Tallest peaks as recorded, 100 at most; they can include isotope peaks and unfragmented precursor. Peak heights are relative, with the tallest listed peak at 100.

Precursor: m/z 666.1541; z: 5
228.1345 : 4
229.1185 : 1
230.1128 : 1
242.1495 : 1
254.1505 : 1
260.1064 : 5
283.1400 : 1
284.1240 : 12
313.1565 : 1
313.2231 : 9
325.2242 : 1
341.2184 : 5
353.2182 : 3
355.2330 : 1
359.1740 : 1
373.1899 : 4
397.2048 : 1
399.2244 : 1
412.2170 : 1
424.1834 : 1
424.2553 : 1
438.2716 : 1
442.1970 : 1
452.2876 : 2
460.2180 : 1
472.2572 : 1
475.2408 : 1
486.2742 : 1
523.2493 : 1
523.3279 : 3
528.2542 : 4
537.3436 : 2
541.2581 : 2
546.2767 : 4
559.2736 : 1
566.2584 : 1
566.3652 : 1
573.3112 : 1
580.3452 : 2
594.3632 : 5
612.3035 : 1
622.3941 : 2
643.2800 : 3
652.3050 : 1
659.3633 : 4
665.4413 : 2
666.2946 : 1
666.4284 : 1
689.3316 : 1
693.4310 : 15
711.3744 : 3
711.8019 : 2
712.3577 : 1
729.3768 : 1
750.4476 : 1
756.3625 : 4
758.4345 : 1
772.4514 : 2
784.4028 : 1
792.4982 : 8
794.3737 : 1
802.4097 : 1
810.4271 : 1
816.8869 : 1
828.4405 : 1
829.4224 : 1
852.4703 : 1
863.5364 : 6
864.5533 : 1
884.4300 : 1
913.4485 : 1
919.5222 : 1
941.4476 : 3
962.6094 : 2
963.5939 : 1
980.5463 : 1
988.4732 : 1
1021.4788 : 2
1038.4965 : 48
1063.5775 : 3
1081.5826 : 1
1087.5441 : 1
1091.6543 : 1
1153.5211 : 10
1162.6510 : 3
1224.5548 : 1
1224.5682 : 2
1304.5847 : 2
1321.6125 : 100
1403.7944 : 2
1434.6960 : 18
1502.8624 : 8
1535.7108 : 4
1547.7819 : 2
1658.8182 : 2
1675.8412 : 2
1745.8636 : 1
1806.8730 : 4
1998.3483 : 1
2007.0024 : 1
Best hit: LGGIPVGVVAVETQTVMQIIPADPGQLDSHER (99%)
Elemental formula: C145H240N40O47S
Calculated monoisotopic mass: 3325.7340 Da
Matched intensity: 83%
Backbone bonds with an ion: 25 of 31
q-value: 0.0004
Neutral mass: 3325.734 Da
Order not fixed by the main ion series: L1-G3, T15-V16, S29-R32
Fragment annotation:
- y(12), 1321.6125
- y(9), 1038.4965
- y(13), 1434.6960
- b(8), 693.4310
- int PAD, 284.1240
- y(10), 1153.5211
- a(4), 313.2231
- b(9), 792.4982
- b(16)-H2O, 1502.8624
- b(10), 863.5364
- b(7), 594.3632
- b(4), 341.2184
- int MQ, 260.1064
- y(4), 528.2542
- int MQI, 373.1899
- y(16), 1806.8730
- y(6), 756.3625
- b(3), 228.1345
- y(8), 941.4476
- int PVGV, 353.2182
- y(5), 643.2800
- int PVGVVA, 523.3279
- y(14), 1547.7819
- int QIIP, 452.2876
- y(9)-NH3, 1021.4788
- b(15)-H2O, 1403.7944
- b(11), 962.6094
- b(6), 537.3436
- y(12)-NH3, 1304.5847
- y(15)-NH3, 1658.8182
- y(15), 1675.8412
- int TQ, 230.1128
- y(7), 884.4300
- int MQII, 486.2742
- y(19)+++, 712.3577
- int QI, 242.1495
- int PADPGQ, 566.2584
- y(11), 1224.5548
- int VMQ, 359.1740
- b(12), 1091.6543
- int PVG, 254.1505
- int QII, 355.2330
- a(7), 566.3652
- int PGQ, 283.1400
- y(18), 2007.0024
- int VMQI, 472.2572
- b(5), 438.2716
- int VE, 229.1185
- int VAVE, 399.2244
- y(12)-H2O++, 652.3050
- y(15)-H2O++, 829.4224

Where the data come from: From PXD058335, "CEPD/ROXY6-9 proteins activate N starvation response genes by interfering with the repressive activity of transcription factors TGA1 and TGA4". The biological source of the sample is Arabidopsis thaliana. Recorded for this sample: strain: Col-0; material: root; treatment: biotin 150 µM, 1 h; extract: streptavidin pull-down of biotinylated proteins. Cleavage enzyme: trypsin. The experiment used Q Exactive HF as its mass spectrometer. The peak lists were processed by MaxQuant, which moves fragments of known charge to their 1+ m/z.